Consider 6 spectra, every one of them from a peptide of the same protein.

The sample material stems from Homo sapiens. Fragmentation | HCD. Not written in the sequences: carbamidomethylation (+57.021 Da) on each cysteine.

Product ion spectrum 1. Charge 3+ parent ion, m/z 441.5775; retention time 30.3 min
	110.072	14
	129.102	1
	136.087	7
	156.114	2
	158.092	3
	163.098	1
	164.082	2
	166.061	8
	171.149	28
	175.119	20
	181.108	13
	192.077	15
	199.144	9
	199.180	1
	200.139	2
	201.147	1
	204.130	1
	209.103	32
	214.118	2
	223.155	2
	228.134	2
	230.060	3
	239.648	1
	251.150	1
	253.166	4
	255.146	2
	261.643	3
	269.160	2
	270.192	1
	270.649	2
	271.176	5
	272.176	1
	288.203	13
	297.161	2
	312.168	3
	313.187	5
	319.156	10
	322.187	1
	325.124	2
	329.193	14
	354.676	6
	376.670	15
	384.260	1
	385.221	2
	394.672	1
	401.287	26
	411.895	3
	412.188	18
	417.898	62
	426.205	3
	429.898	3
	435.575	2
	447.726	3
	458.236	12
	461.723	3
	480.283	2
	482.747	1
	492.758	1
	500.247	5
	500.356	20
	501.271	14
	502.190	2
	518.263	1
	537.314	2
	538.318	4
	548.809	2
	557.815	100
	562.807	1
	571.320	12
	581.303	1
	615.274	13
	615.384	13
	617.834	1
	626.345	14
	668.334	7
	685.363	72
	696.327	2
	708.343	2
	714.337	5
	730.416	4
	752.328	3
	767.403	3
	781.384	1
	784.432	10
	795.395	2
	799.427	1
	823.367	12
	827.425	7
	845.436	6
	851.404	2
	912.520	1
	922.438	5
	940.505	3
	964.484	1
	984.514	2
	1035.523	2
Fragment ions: y9++ = 557.82, y10+++ = 417.90, b2 = 209.10, y3 = 401.29, y1 = 175.12, y4 = 500.36, b7++ = 412.19, y10++ = 626.35, y8++ = 501.27, H immonium = 110.07, y2 = 288.20, y5 = 615.38, a2 = 181.11, b7 = 823.37, y7-H2O = 827.43, y7 = 845.44, b6++ = 354.68, int. IRDD = 500.25, y2-NH3 = 271.18, b8 = 922.44, y6 = 730.42, y1-NH3 = 158.09, b8++ = 461.72, y9-H2O++ = 548.81, int. HI-CO = 223.16, precursor-H2O+++ = 435.58, b5++ = 297.16, int. RDDD = 502.19, y8-NH3 = 984.51, b9 = 1035.52, b6 = 708.34, int. IRD = 385.22, b3 = 322.19, b9++ = 518.26, b4++ = 239.65, y3++ = 201.15, y10-NH3++ = 617.83, y8-NH3++ = 492.76, int. HI = 251.15, y2-H2O = 270.19, y3-NH3 = 384.26
Best match: AHIRDDDVIIR 0.99

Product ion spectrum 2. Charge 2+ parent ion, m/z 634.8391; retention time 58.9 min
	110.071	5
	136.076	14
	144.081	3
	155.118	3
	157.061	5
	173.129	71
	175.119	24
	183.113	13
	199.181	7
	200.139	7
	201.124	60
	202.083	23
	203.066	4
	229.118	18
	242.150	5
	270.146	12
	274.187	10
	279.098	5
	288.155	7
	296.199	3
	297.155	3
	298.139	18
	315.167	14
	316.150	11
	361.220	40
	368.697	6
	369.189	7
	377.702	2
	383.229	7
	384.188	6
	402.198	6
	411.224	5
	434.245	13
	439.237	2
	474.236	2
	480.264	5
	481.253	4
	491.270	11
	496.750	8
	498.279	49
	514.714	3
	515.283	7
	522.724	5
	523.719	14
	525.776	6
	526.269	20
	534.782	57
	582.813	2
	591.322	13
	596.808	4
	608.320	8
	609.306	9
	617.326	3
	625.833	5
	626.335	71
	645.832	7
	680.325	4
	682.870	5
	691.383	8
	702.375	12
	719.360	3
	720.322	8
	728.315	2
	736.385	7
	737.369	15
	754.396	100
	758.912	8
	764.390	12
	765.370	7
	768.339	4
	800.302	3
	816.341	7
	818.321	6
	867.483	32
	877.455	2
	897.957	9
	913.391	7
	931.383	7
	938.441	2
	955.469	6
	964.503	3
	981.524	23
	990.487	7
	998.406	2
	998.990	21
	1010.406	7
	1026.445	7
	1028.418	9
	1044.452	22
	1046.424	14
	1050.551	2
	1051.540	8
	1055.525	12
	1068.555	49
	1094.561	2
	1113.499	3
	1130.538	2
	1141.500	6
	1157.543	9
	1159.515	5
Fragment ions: y6 = 754.40, a2 = 173.13, y5 = 626.34, b2 = 201.12, y9++ = 534.78, y9 = 1068.56, y4 = 498.28, y3 = 361.22, y7 = 867.48, y1 = 175.12, int. SN = 202.08, y8 = 981.52, y9-NH3++ = 526.27, y6-NH3 = 737.37, int. LSN = 315.17, y10++ = 591.32, b2-H2O = 183.11, y7++ = 434.25, b3-H2O = 270.15, y8++ = 491.27, y2 = 274.19, y5-NH3 = 609.31, b5 = 515.28, y6-H2O = 736.39, b3 = 288.16, y6-NH3++ = 369.19, b4-H2O = 384.19, b4 = 402.20, y6-H2O++ = 368.70, y9-H2O++ = 525.78, y4-H2O = 480.26, int. IQ = 242.15, H immonium = 110.07, precursor-H2O++ = 625.83, y4-NH3 = 481.25, int. LSN-H2O = 297.16, y8-NH3 = 964.50, y9-H2O = 1050.55, y10-NH3++ = 582.81, b10 = 1094.56, y6++ = 377.70
Best match: SLSNIQQHSVR 0.99

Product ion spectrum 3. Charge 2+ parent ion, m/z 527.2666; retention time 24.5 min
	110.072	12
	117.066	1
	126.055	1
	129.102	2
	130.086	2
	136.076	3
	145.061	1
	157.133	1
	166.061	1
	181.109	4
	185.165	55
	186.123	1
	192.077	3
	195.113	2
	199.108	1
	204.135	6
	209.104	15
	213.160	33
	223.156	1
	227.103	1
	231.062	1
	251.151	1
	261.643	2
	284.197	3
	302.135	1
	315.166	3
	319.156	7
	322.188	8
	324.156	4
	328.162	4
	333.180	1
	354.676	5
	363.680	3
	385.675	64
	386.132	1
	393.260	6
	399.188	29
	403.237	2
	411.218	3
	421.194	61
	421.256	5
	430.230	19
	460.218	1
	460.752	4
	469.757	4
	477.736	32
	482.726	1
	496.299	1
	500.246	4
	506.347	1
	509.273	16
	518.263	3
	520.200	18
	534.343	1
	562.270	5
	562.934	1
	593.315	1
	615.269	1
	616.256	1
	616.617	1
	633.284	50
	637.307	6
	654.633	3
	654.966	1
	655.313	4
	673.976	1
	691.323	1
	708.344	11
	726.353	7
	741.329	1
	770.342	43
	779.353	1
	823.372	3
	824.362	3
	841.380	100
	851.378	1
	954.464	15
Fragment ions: y7 = 841.38, y6++ = 385.68, y7++ = 421.19, a2 = 185.17, y5 = 633.28, y6 = 770.34, b2 = 213.16, y8++ = 477.74, y4 = 520.20, y8 = 954.46, int. AH = 209.10, H immonium = 110.07, int. LAH = 322.19, a4 = 393.26, b4 = 421.26, int. AH-CO = 181.11, b8++ = 460.75, int. IRDD = 500.25, precursor-H2O++ = 518.26, y7-H2O = 823.37, b3 = 284.20, y7-NH3 = 824.36, b7++ = 403.24, b5 = 534.34, a5 = 506.35, y5-H2O = 615.27, y2-H2O = 231.06, y5-NH3 = 616.26, int. HI-CO = 223.16, int. HI = 251.15
Best match: VLAHIRDDD 0.90

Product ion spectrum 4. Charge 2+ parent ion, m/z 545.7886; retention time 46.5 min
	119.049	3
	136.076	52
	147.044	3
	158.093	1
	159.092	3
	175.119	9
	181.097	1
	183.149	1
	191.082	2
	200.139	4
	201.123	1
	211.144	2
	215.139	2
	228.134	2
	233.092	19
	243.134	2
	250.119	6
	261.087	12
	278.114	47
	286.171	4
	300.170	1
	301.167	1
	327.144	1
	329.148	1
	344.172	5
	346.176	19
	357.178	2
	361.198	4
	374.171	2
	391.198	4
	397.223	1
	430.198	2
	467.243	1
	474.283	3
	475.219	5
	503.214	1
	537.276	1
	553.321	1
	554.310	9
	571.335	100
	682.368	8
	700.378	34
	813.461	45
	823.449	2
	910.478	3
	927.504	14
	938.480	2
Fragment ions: y4 = 571.34, Y immonium = 136.08, b2 = 278.11, y6 = 813.46, y5 = 700.38, y7 = 927.50, b2-NH3 = 261.09, y1 = 175.12, y4-NH3 = 554.31, y5-H2O = 682.37, a2 = 250.12, y2-NH3 = 344.17, b3 = 391.20, int. NI-CO = 200.14, y2 = 361.20, y4++ = 286.17, W immonium = 159.09, y7-NH3 = 910.48, y3 = 474.28, int. IE = 243.13, b3-NH3 = 374.17, int. NI = 228.13, int. IE-CO = 215.14, int. PL = 211.14, int. NIE = 357.18, int. PLW = 397.22, int. PL-CO = 183.15, precursor-NH3++ = 537.28, y1-NH3 = 158.09, int. LW = 300.17, b4-NH3 = 503.21, y4-H2O = 553.32
Best match: YNIEPLWR 0.99

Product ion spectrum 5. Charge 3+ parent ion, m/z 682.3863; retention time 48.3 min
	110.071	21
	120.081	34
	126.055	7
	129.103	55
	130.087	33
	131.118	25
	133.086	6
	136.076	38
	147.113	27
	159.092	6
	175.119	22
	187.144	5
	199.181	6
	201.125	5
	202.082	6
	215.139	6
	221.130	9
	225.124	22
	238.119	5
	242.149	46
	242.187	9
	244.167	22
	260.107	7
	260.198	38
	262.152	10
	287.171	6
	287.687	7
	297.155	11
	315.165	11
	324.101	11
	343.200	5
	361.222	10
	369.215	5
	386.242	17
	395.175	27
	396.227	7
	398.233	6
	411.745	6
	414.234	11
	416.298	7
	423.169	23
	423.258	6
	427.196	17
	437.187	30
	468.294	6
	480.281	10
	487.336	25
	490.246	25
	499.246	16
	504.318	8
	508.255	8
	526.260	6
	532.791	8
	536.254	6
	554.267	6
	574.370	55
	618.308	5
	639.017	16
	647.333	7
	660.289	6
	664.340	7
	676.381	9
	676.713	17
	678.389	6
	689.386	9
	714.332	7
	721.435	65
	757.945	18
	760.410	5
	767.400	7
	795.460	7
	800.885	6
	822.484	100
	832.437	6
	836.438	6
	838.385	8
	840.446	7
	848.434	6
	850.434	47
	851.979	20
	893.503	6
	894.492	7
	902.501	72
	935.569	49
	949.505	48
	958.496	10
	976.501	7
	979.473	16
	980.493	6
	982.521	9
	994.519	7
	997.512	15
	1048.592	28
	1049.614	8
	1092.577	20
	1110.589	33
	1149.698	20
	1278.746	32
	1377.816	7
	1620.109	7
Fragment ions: y7 = 822.48, y16++ = 902.50, y6 = 721.44, y5 = 574.37, y8 = 935.57, b2 = 242.15, F immonium = 120.08, b10 = 1110.59, y11 = 1278.75, y4 = 487.34, b9-H2O++ = 490.25, b2-NH3 = 225.12, y1 = 175.12, y4++ = 244.17, H immonium = 110.07, b10-H2O = 1092.58, y10 = 1149.70, y15++ = 851.98, y13++ = 757.95, int. TSTH = 427.20, precursor-NH3+++ = 676.71, b9-H2O = 979.47, b9++ = 499.25, y6++ = 361.22, precursor-H2O+++ = 676.38, int. LK = 242.19, y3 = 416.30, y5++ = 287.69, y12 = 1377.82, b7 = 767.40, y16-H2O++ = 893.50, y7++ = 411.75, int. TL = 215.14, y8++ = 468.29, b3 = 343.20, int. TL-CO = 187.14
Best match: LQTSTHVETLLTFSALKR 0.99

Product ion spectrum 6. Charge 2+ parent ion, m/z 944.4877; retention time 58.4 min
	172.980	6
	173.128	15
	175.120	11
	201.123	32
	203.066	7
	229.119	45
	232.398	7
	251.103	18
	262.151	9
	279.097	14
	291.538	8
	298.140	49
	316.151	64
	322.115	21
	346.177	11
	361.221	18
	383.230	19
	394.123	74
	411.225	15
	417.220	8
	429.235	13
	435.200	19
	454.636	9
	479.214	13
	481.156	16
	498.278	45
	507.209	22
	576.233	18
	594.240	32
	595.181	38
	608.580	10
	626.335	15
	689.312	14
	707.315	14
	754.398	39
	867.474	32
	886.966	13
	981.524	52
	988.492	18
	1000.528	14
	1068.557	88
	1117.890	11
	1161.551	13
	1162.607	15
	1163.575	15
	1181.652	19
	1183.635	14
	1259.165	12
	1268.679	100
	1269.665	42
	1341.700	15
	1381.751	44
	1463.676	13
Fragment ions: y11 = 1268.68, y9 = 1068.56, b3 = 394.12, y8 = 981.52, int. DI = 229.12, y4 = 498.28, y12 = 1381.75, y6 = 754.40, int. LS = 201.12, y7 = 867.47, b4 = 507.21, y10 = 1181.65, a2 = 251.10, y3 = 361.22, y5 = 626.34, int. LS-CO = 173.13, b6-H2O = 689.31, b6 = 707.32, b2 = 279.10, a4 = 479.21, y15++ = 886.97, int. DILS = 429.24, y1 = 175.12
Best match: DYDILSLSNIQQHSVR 0.90

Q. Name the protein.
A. Disintegrin and metalloproteinase domain-containing protein 17 (ADAM17, P78536).

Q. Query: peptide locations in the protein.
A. DYDILSLSNIQQHSVR (41-56), SLSNIQQHSVR (46-56), LQTSTHVETLLTFSALKR (60-77), VLAHIRDDD (127-135), AHIRDDDVIIR (129-139), YNIEPLWR (147-154).

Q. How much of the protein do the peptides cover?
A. 55 of 824 residues, which is 7%.